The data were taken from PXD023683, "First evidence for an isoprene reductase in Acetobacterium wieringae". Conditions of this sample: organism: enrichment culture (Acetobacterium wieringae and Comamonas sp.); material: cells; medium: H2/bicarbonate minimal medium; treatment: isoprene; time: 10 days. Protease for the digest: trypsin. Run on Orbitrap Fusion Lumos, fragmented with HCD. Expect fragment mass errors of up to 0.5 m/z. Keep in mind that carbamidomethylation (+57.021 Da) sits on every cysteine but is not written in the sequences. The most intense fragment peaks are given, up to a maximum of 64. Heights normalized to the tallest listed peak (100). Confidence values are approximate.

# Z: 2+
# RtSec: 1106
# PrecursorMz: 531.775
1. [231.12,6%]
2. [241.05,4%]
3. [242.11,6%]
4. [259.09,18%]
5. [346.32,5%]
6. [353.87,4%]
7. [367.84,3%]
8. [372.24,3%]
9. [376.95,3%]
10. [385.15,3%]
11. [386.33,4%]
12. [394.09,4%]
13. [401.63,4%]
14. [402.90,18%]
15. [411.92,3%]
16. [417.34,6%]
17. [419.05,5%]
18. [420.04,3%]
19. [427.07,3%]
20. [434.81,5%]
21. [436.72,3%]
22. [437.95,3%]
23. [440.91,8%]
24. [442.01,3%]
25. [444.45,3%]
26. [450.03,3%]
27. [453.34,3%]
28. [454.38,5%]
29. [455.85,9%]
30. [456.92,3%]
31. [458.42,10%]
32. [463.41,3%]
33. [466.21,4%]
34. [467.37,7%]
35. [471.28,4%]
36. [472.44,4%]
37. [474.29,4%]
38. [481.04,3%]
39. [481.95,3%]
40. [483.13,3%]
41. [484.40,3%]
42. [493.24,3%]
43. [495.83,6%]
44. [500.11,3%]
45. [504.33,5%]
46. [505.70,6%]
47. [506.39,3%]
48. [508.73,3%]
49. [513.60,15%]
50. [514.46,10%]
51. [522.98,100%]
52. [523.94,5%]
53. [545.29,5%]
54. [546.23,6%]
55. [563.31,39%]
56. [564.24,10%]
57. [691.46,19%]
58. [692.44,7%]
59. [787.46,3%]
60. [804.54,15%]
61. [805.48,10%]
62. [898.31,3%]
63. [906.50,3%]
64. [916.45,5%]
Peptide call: EELKGSSGQK
Confidence in the match: 0.99
Elemental formula: C43H75N13O18
Theoretical neutral mass: 1061.5353 Da
Matched intensity: 57%
Bond coverage: 4 of 9
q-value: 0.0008
Fragment ions:
| m/z | ion |
|---|---|
| 231.12 | a(2) |
| 241.05 | b(2)-H2O |
| 259.09 | b(2) |
| 372.24 | b(3) |
| 402.90 | y(8)^2+ |
| 458.42 | y(9)-H2O^2+ |
| 506.39 | y(5) |
| 522.98 | precursor-H2O^2+ |
| 545.29 | y(6)-H2O |
| 546.23 | y(6)-NH3 |
| 563.31 | y(6) |
| 564.24 | y(6) isotope |
| 691.46 | y(7) |
| 692.44 | y(7) isotope |
| 787.46 | y(8)-NH3 |
| 804.54 | y(8) |
| 805.48 | y(8) isotope |